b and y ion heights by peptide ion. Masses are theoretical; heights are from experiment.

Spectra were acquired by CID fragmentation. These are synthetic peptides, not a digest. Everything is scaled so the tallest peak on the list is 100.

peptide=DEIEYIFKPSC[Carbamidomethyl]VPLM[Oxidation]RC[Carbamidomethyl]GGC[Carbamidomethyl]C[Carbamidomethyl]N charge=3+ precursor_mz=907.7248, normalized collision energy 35
293.091	3	y2
358.161	4	b3
453.122	3	y3
487.203	6	b4
510.144	3	y4
515.670	3	y8 2+
519.761	3	b8 2+
567.165	4	y5
568.287	3	b9 2+
572.212	6	y9 2+
611.803	2	b10 2+
620.738	47	y10 2+
650.267	14	b5
670.272	7	y11 2+
691.818	3	b11 2+
727.196	11	y6
741.353	8	b12 2+
750.288	5	y12 2+
763.351	28	b6
789.879	4	b13 2+
793.804	5	y13 2+
842.330	100	y14 2+
846.421	5	b14 2+
883.297	14	y7
910.419	5	b7
919.939	3	b15 2+
979.912	65	y16 2+
997.989	17	b16 2+
1030.332	7	y8
1036.454	44	y17 2+
1038.514	14	b8
1078.005	8	b17 2+
1106.515	9	b18 2+
1117.985	51	y18 2+
1135.567	12	b9
1143.416	3	y9
1182.507	39	y19 2+
1215.042	19	b20 2+
1222.599	4	b10
1239.049	11	y20 2+
1240.469	40	y10
1295.057	13	b21 2+
1303.570	2	y21 2+
1339.537	2	y11
1382.630	3	b11
1481.698	14	b12

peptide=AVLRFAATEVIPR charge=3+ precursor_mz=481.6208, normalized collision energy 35
171.113	8	b2
175.119	7	y1
193.132	2	y3 2+
242.666	7	y4 2+
272.172	40	y2
284.197	4	b3
307.187	6	y5 2+
329.705	9	b6 2+
357.711	36	y6 2+
365.224	13	b7 2+
385.256	100	y3
393.229	19	y7 2+
415.748	28	b8 2+
428.748	8	y8 2+
440.298	11	b4
484.324	13	y4
502.282	2	y9 2+
529.803	89	b10 2+
580.333	4	y10 2+
586.345	21	b11 2+
587.366	21	b5
613.367	31	y5
634.872	3	b12 2+
636.875	38	y11 2+
658.404	20	b6
686.409	4	y12 2+
714.414	8	y6
729.441	29	b7
785.452	3	y7
830.488	11	b8
959.531	12	b9
1058.599	2	b10

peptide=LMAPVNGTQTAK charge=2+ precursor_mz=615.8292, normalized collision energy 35
218.150	1	y2
245.132	21	b2
316.169	22	b3
319.198	2	y3
413.222	1	b4
447.256	2	y4
458.248	61	y9 2+
493.767	100	y10 2+
512.290	5	b5
548.304	2	y5
559.287	7	y11 2+
605.325	7	y6
626.333	2	b6
683.354	1	b7
719.368	11	y7
784.402	1	b8
818.437	4	y8
912.461	3	b9
915.489	88	y9
986.527	39	y10
1084.546	4	b11

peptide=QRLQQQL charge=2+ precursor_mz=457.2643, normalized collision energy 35
132.102	2	y1
260.160	9	y2
263.658	1	b4 2+
285.167	6	b2
327.688	15	b5 2+
388.219	14	y3
391.717	100	b6 2+
393.235	3	y6 2+
398.251	16	b3
516.278	6	y4
526.310	33	b4
629.362	4	y5
654.368	21	b5
782.427	11	b6

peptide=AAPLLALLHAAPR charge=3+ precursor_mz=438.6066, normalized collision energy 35
424.759	5	y8 2+
481.301	11	y9 2+
586.369	100	y11 2+

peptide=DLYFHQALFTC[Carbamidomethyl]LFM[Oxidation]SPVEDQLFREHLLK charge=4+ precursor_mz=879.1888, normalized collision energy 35
471.780	2	y7 2+
494.748	1	b8 2+
509.616	1	y12 3+
510.340	2	y4
528.322	1	y8 2+
541.967	1	y13 3+
568.282	5	b9 2+
570.977	1	y14 3+
592.351	3	y9 2+
618.806	12	b10 2+
619.989	3	y15 3+
649.864	3	y10 2+
669.012	14	y16 3+
676.309	6	b5
698.821	7	b11 2+
706.707	5	y17 3+
714.386	3	y11 2+
755.363	18	b12 2+
760.050	9	y18 3+
763.920	3	y12 2+
793.733	11	y19 3+
795.484	3	y6
804.367	4	b6
812.446	35	y13 2+
828.898	10	b13 2+
842.755	24	y20 3+
855.962	65	y14 2+
902.415	6	b14 2+
904.129	4	y22 3+
929.480	62	y15 2+
942.552	3	y7
945.931	8	b15 2+
946.815	7	y23 3+
959.124	2	b23 3+
988.489	17	b8
992.502	5	y24 3+
994.458	13	b16 2+
1002.138	5	b24 3+
1003.014	100	y16 2+
1041.525	8	y25 3+
1043.992	2	b17 2+
1047.825	5	b25 3+
1055.636	6	y8
1059.556	36	y17 2+
1085.519	3	b26 3+
1095.879	8	y26 3+
1123.214	6	b27 3+
1133.574	7	y27 3+
1135.557	15	b9
1139.572	31	y18 2+
1166.027	2	b19 2+
1183.695	3	y9
1190.095	9	y19 2+
1230.056	1	b20 2+
1236.605	7	b10
1263.630	6	y20 2+
1286.598	2	b21 2+
1320.172	1	y21 2+
1396.635	3	b11
1509.719	4	b12

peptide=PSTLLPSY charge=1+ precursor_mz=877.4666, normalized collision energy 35
269.113	1	y2
286.140	4	b3
366.166	18	y3
399.224	21	b4
479.250	10	y4
512.308	100	b5
609.361	5	b6
693.382	1	y6
696.393	12	b7

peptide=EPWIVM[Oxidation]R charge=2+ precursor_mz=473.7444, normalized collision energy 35
175.119	15	y1
227.103	20	b2
267.657	1	y4 2+
322.154	28	y2
360.697	100	y5 2+
409.223	7	y6 2+
413.182	6	b3
421.223	79	y3
526.266	11	b4
534.307	17	y4
720.386	23	y5
772.370	3	b6
817.439	4	y6

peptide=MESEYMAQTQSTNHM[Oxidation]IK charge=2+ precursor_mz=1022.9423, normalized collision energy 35
348.122	5	b3
407.232	18	y3
477.165	8	b4
538.264	2	y9 2+
544.291	19	y4
602.293	2	y10 2+
637.812	4	y11 2+
640.228	16	b5
658.334	17	y5
703.332	9	y12 2+
759.382	26	y6
771.269	23	b6
784.863	45	y13 2+
819.830	5	b14 2+
842.306	31	b7
846.414	66	y7
849.385	19	y14 2+
893.347	97	b15 2+
949.890	18	b16 2+
957.422	27	y16 2+
970.365	35	b8
974.472	49	y8
1071.412	17	b9
1075.520	100	y9
1199.471	14	b10
1203.579	51	y10
1274.616	96	y11
1286.503	8	b11
1387.550	6	b12
1405.656	46	y12
1501.593	7	b13
1568.720	10	y13
1638.652	13	b14
1784.794	2	y15
1785.688	9	b15
1898.772	6	b16

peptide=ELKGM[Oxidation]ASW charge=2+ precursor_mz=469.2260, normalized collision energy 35
205.097	78	y1
214.629	4	b4 2+
243.134	4	b2
292.129	22	y2
363.166	6	y3
367.181	8	b7 2+
428.250	49	b4
567.223	4	y5
575.286	2	b5
646.323	6	b6
695.318	8	y6
733.355	100	b7

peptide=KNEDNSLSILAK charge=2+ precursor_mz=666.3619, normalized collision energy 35
218.150	10	y2
243.145	3	b2
331.234	16	y3
372.188	5	b3
444.318	8	y4
487.215	33	b4
531.350	19	y5
557.791	2	b10 2+
593.309	5	b11 2+
601.258	3	b5
602.314	5	y11 2+
644.434	8	y6
688.290	2	b6
731.466	14	y7
801.374	10	b7
845.509	60	y8
888.406	10	b8
960.536	32	y9
1001.490	29	b9
1089.579	30	y10
1114.574	29	b10
1185.611	27	b11
1203.622	100	y11